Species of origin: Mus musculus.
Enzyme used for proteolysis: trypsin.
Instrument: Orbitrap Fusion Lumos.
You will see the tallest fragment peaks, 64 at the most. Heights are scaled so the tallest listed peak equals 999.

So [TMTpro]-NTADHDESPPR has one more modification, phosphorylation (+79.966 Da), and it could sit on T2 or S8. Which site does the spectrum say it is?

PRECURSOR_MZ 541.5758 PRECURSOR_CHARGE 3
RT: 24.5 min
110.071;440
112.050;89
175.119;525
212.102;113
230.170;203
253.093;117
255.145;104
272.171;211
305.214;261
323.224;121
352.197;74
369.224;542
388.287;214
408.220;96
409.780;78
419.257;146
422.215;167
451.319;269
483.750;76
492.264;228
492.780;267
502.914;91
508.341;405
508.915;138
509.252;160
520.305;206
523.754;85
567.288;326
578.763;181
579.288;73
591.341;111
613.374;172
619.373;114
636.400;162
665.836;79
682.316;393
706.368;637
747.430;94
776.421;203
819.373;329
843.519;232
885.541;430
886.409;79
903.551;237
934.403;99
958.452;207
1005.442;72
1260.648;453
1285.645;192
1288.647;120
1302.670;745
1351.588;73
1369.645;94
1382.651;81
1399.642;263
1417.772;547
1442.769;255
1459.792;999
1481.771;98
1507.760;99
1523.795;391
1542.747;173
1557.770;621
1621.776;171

The modification is assigned to S8: [TMTpro]-NTADHDES[Phospho]PPR. b2 at 520.305, b4 at 706.368 and b6 at 958.452: consistent with S8, not with T2.

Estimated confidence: very strong, 99%
Interpreted peaks:
Imm-H	110.071
y1	175.119
y2-NH3	255.145
y2	272.171
tag ion	305.214
y3-NH3	352.197
y3	369.224
b1	419.257
b5++	422.215
precursor-H3PO4+++	508.915
precursor-H3PO4+++ 13C	509.252
b2	520.305
y5-H3PO4	567.288
b8-H3PO4++	578.763
b3	591.341
y6-H3PO4	682.316
b4	706.368
y7-H3PO4	819.373
y8-H3PO4	934.403
b6	958.452
y9-H3PO4	1005.442